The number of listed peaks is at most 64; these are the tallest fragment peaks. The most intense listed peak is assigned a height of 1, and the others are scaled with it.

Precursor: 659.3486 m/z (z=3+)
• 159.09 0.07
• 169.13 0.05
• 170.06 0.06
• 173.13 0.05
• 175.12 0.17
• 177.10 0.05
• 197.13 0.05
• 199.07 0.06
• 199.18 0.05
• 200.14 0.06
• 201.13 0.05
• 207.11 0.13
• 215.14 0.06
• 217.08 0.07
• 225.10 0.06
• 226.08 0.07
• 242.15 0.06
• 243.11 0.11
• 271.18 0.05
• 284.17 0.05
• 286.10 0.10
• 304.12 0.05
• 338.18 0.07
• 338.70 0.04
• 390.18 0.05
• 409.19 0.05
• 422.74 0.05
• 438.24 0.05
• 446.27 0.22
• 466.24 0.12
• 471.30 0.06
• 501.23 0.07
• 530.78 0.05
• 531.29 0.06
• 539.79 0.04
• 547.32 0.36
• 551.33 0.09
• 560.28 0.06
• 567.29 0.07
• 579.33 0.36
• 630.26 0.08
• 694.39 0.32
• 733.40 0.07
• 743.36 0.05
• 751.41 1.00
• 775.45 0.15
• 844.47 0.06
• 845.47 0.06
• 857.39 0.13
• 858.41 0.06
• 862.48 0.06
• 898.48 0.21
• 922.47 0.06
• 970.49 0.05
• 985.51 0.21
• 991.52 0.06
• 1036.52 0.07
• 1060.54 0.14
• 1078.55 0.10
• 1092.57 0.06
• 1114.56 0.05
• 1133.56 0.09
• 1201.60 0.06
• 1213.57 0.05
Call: IQSHLPVSESFGFTSALR - very strong
Matched intensity: 71% | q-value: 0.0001 | Order not fixed by the main ion series: I1-Q2, S3-H4, S15-L17
What each peak is: 751.41 y7; 579.33 b5; 547.32 y5; 694.39 y6; 446.27 y4; 898.48 y8; 985.51 y9; 175.12 y1; 775.45 b7; 1060.54 b10-H2O; 466.24 b4; 286.10 int SES-H2O; 1078.55 b10; 551.33 a5; 338.18 int SHL; 217.08 int SE; 733.40 y7-H2O; 991.52 b9; 862.48 b8; 225.10 int SH; 242.15 b2; 1201.60 y11; 845.47 b8-NH3; 844.47 b8-H2O; 199.07 int SE-H2O; 1114.56 y10; 304.12 int SES; 197.13 int PV; 438.24 a4; 530.78 b10-H2O++; 271.18 y2-NH3; 422.74 b8-H2O++; 169.13 int PV-CO; 338.70 b6++; 539.79 b10++

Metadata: Conditions of this sample: organism: Plasmodium falciparum; strain: NF54; extract: streptavidin pull-down of biotinylated proteins; method: nanoLC-MS/MS Orbitrap Exploris 480 DDA positive mode. Proteolytic enzyme: trypsin. Which fragmentation method? HCD.